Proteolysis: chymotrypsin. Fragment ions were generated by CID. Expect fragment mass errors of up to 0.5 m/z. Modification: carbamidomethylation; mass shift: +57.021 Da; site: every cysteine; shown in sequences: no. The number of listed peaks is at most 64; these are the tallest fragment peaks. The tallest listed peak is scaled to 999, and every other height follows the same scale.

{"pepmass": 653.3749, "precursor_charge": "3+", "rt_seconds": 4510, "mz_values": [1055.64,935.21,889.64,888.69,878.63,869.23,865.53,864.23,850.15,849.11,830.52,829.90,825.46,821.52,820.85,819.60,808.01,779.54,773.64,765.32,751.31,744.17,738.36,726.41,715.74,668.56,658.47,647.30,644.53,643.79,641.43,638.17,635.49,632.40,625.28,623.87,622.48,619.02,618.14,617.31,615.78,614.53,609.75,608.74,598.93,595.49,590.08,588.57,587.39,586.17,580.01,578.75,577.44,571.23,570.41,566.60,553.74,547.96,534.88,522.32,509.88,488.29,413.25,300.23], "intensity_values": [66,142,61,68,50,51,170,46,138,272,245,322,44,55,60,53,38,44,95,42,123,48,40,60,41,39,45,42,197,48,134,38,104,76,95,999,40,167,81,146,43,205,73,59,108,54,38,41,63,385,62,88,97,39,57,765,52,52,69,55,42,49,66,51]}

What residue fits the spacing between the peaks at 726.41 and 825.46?
Between the peaks lies a gap of 99.05, matching valine (V), for which the residue mass is 99.07.

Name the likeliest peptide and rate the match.
LDIVREVKDKHPDLPLA (prob. 99%)

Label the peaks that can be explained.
{"300.23": "y(3)", "625.28": "y(6)", "617.31": "y(11)^2", "865.53": "y(15)^2", "577.44": "y(15)^3", "726.41": "b(6)", "825.46": "b(7)", "534.88": "b(9)^2", "598.93": "b(10)^2", "773.64": "b(13)^2", "829.90": "b(14)^2", "878.63": "b(15)^2", "586.17": "b(15)^3", "935.21": "b(16)^2", "623.87": "b(16)^3"}

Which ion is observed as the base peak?
The signal at m/z 623.87 is annotated b(16)^3: the first 16 residues (LDIVREVKDKHPDLPL), charge 3+.

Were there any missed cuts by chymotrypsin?
The sequence shows 2: after L1 and L16.

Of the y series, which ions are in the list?
y3, y6, y11 and y15.